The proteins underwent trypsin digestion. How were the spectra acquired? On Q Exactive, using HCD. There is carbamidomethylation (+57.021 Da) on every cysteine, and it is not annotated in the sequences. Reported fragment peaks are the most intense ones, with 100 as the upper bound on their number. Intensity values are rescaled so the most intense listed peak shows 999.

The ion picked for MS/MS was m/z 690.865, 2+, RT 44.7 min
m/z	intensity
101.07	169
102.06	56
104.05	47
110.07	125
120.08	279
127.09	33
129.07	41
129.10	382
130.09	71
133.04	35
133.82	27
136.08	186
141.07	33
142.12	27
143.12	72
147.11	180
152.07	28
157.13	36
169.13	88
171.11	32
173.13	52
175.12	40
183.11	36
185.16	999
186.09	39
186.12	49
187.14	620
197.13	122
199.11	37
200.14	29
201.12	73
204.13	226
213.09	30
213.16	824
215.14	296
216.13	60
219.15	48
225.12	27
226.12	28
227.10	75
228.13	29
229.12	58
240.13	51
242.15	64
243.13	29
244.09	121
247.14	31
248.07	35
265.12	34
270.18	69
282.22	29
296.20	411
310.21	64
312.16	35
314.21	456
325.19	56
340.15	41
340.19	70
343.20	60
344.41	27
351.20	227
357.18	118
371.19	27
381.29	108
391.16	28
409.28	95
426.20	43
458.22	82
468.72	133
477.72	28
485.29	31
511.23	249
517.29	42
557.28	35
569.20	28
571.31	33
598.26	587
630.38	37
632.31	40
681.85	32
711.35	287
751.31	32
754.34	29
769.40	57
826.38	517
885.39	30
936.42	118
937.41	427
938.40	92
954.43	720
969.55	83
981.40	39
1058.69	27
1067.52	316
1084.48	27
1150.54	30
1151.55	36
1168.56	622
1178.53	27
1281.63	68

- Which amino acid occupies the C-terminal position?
  Lysine, K.

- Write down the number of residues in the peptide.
  Length: 12 residues.

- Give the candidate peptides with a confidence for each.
  VLTIQDISCFGK
Probability correct: 0.99

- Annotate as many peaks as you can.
  147.11  y1
204.13  y2
351.20  y3
511.23  y4
598.26  y5
711.35  y6
826.38  y7
954.43  y8
477.72  y8(2+)
1067.52  y9
1168.56  y10
213.16  b2
314.21  b3
129.10  y1-H2O
130.09  y1-NH3
186.12  y2-H2O
936.42  y8-H2O
937.41  y8-NH3
468.72  y8-H2O(2+)
296.20  b3-H2O
409.28  b4-H2O
185.16  a2
681.85  prec-H2O(2+)
173.13  internal IS-CO
183.11  internal IS-H2O
187.14  internal LT-CO
197.13  internal LT-H2O
201.12  internal IS
215.14  internal LT
229.12  internal DI
242.15  internal IQ
244.09  internal QD
248.07  internal SC
325.19  internal TIQ-H2O
343.20  internal TIQ
357.18  internal IQD
458.22  internal TIQD
101.07  imm(Q)
120.08  imm(F)
133.04  imm(C(cam))

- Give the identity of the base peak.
  You are looking at a2 at m/z 185.16, which corresponds to the first 2 residues (VL), charge 1+, minus CO.